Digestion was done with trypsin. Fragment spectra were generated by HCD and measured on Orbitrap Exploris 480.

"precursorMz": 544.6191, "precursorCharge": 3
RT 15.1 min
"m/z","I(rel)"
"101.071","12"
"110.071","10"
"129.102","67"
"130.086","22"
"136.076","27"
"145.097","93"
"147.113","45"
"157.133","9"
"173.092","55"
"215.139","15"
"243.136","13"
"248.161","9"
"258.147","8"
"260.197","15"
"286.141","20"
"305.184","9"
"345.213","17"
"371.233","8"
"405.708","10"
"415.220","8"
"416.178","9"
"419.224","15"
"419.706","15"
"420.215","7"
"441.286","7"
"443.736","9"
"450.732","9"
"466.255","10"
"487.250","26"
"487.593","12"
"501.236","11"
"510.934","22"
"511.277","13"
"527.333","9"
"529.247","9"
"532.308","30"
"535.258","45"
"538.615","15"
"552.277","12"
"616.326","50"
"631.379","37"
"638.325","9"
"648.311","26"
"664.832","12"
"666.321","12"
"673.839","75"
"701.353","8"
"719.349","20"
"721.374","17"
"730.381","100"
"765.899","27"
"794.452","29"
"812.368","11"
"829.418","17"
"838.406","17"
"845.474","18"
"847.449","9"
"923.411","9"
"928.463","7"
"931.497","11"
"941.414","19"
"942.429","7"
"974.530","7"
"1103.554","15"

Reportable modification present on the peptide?
The answer is no.

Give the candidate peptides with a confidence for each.
- TAIDKGDHYVLNGTK (99%)

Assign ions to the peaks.
147.113 y1+; 248.161 y2+; 305.184 y3+; 419.224 y4+; 532.308 y5+; 631.379 y6+; 794.452 y7+; 931.497 y8+; 466.255 y8++; 1103.554 y10+; 552.277 y10++; 616.326 y11++; 673.839 y12++; 730.381 y13++; 765.899 y14++; 510.934 y14+++; 173.092 b2+; 701.353 b7+; 838.406 b8+; 419.706 b8++; 501.236 b9++; 129.102 y1-H2O+; 130.086 y1-NH3+; 258.147 y5-NH3++; 664.832 y12-H2O++; 721.374 y13-H2O++; 145.097 a2+; 538.615 precursor-H2O+++; 416.178 internal-DKGD; 110.071 Imm-H; 136.076 Imm-Y